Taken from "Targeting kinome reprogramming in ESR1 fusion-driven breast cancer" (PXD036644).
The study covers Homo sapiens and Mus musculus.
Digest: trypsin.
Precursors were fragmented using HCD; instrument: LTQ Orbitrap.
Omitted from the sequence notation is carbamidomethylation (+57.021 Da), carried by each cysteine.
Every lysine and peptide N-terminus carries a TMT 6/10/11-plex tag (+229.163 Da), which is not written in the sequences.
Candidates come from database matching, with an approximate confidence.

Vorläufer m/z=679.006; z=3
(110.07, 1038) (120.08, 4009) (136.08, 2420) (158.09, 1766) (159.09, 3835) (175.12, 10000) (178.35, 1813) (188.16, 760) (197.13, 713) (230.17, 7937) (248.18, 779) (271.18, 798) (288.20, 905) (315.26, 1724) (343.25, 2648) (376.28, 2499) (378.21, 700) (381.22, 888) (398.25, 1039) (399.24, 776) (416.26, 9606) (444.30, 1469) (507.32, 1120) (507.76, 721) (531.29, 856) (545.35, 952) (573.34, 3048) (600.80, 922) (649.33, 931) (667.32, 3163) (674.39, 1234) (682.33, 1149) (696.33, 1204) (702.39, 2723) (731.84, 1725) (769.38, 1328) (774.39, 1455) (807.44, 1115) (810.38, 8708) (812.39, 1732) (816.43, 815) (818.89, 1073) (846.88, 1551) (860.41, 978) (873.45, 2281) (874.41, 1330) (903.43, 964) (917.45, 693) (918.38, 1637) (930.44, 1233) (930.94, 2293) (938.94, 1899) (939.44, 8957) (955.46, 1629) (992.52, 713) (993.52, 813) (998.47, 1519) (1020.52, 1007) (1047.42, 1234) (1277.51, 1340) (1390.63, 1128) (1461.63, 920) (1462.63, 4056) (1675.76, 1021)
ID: unidentified